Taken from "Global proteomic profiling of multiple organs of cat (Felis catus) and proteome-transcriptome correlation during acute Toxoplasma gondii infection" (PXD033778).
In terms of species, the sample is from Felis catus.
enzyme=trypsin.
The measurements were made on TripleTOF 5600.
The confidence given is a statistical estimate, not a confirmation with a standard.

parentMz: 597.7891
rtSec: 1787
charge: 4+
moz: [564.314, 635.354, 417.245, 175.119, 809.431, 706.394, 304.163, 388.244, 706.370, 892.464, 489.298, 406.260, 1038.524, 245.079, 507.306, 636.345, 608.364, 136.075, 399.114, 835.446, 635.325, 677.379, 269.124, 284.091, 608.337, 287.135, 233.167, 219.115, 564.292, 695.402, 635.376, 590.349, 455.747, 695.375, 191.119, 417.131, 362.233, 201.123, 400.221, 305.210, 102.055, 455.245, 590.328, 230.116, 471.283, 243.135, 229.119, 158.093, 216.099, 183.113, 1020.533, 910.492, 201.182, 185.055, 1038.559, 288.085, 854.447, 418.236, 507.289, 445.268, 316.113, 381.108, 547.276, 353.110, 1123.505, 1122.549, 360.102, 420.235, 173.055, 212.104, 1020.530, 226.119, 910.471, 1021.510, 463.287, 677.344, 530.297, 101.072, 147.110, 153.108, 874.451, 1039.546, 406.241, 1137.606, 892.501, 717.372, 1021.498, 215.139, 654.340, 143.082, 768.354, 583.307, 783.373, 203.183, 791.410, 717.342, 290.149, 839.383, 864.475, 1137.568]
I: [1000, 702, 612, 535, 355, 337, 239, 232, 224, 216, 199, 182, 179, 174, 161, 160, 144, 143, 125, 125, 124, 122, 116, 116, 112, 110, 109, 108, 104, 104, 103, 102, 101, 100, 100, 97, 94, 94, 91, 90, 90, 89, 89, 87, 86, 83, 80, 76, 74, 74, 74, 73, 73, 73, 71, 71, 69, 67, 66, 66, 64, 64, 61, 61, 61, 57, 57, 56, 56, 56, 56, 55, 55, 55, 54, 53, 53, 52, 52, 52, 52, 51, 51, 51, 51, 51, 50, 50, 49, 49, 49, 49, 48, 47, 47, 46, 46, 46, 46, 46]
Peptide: [iTRAQ8plex]-TTTSNTQVEGDDEAAFLER (prob. 99%)
Elemental formula: C92[13C]7H158N27[15N]O40 | Monoisotopic mass: 2387.1395 Da | Mass error: -5.1 ppm | Explained intensity: 60% | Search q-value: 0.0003 | Observed mass: 2387.127 Da | Residues the ladder does not order: E9-D12
Fragment assignments: 175.119: y1, 304.163: y2, 417.245: y3, 564.314: y4, 635.354: y5, 706.394: y6, 835.446: y7, 406.260: b1, 507.306: b2, 608.364: b3, 695.375: b4, 809.431: b5, 910.471: b6, 1038.524: b7, 1137.606: b8, 158.093: y1-NH3, 287.135: y2-NH3, 400.221: y3-NH3, 489.298: b2-H2O, 590.349: b3-H2O, 677.379: b4-H2O, 791.410: b5-H2O, 892.464: b6-H2O, 1020.530: b7-H2O, 1021.510: b7-NH3, 143.082: int. AA, 173.055: int. GD, 201.123: int. VE-CO, 212.104: int. TQ-H2O, 215.139: int. LE-CO, 216.099: int. NT, 229.119: int. VE, 230.116: int. TQ, 243.135: int. LE, 245.079: int. DE, 288.085: int. GDD, 290.149: int. AAF, 316.113: int. DEA, 360.102: int. DDE, 101.072: Imm-Q, 102.055: Imm-E, 305.210: intact tag